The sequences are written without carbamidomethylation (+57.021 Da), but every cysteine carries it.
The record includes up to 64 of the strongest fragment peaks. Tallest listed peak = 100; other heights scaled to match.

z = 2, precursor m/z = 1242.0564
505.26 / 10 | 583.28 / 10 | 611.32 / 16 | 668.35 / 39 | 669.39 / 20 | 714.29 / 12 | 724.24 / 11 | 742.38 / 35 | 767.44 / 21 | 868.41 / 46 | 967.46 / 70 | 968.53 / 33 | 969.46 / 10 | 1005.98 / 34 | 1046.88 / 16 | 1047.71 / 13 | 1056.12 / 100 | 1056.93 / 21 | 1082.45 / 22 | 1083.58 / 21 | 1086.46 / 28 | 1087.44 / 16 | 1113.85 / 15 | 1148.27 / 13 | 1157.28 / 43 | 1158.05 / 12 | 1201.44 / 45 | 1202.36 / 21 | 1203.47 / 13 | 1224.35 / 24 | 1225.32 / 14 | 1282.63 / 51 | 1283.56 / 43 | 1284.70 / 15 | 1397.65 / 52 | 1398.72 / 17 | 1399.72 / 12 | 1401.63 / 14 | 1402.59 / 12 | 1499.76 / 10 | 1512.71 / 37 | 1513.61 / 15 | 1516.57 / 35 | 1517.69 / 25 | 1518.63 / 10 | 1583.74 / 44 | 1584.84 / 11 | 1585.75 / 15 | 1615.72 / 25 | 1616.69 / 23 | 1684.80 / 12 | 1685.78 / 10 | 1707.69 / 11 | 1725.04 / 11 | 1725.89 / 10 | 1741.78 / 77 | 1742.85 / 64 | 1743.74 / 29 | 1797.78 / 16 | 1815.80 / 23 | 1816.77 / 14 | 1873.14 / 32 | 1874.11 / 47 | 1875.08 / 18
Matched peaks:
505.26: y4
668.35: y5
767.44: y6
868.41: y7
967.46: y8
1082.45: y9
1282.63: y11
1397.65: y12
1512.71: y13
1583.74: y14
1684.80: y15
1741.78: y16
1056.12: y19++
1157.28: y21++
611.32: b6
742.38: b7
1086.46: b11
1201.44: b12
1401.63: b14
1516.57: b15
1615.72: b16
1815.80: b18
724.24: b7-H2O
1797.78: b18-H2O
583.28: a6
714.29: a7
669.39: y5 13C
968.53: y8 13C
1087.44: b11 13C
1202.36: b12 13C
1283.56: y11 13C
1398.72: y12 13C
1402.59: b14 13C
1513.61: y13 13C
1517.69: b15 13C
1584.84: y14 13C
1616.69: b16 13C
1685.78: y15 13C
1742.85: y16 13C
1816.77: b18 13C
Call: AVSDTHMGTADDSLDVTVYQMAR
Confidence: 0.99
Modifications: none; Chemical formula: C102H163N29O39S2; Calculated mass: 2482.1104 Da; Error: -4.9 ppm; Explained intensity: 74%; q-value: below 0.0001; Measured neutral mass: 2482.098 Da

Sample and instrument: Sample: Magallana gigas. Proteins were cut into peptides with trypsin. MS2 resolution: low (0.5 m/z tolerance).